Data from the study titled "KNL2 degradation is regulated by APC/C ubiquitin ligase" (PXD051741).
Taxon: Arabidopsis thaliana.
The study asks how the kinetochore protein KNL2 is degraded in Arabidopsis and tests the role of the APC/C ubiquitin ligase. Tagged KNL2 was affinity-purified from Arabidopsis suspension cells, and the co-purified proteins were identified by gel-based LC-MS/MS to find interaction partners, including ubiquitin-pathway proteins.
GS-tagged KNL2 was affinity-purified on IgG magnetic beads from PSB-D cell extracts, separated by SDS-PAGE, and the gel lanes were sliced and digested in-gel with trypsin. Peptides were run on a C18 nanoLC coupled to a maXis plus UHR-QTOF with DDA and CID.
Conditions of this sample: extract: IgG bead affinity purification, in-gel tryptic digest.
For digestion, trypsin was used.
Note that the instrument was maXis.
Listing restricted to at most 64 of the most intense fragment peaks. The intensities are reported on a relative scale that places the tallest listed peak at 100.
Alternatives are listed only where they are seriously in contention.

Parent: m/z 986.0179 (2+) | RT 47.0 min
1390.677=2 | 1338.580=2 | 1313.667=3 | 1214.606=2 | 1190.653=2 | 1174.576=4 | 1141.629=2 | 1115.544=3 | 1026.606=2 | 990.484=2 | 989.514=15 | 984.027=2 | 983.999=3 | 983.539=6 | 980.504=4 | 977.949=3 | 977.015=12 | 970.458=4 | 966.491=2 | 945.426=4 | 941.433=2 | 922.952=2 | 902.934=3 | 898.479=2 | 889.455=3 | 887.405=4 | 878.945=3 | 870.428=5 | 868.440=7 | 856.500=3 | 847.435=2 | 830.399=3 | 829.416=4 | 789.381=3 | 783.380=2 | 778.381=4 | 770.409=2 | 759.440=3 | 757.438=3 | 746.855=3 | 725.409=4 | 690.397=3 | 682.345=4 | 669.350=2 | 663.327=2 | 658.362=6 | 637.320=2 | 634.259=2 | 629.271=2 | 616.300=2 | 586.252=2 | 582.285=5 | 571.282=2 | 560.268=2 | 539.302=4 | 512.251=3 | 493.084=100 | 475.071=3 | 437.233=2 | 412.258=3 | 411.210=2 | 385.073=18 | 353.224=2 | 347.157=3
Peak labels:
mz,ion
658.362,y8
757.438,y9
856.500,y10
1026.606,y12
1141.629,y13
829.416,y17++
878.945,y18++
830.399,b7
945.426,b8
1115.544,b10
1214.606,b11
1313.667,b12
778.381,b16++
870.428,y18-NH3++
977.015,parent-H2O++
What it could be:
* TIVDHTYDAVVVGAGGAGLR (90%)
PTMs: none; Calculated monoisotopic mass: 1970.0221 Da; Precursor mass error: -0.5 ppm; Neutral mass: 1970.021 Da; Specificity: one end was not made by the enzyme